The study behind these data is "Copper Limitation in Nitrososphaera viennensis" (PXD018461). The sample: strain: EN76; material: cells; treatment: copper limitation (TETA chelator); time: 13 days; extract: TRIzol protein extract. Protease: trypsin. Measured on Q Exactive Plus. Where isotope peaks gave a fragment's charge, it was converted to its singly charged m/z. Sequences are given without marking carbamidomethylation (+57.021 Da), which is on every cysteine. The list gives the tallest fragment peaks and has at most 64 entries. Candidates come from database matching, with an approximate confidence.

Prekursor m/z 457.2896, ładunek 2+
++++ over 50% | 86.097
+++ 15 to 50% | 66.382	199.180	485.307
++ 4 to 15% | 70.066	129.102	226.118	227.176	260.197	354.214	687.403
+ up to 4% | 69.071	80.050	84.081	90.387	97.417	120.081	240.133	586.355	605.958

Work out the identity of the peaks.
- 70.07: P immonium
- 84.08: K-17 immonium
- 86.10: L/I immonium
- 199.18: a2
- 226.12: int PQ
- 227.18: b2
- 260.20: y2
- 354.21: int PQK
- 485.31: y4
- 586.36: y5
- 687.40: y6

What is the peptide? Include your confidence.
ILTTPQKL (near certain, 99%)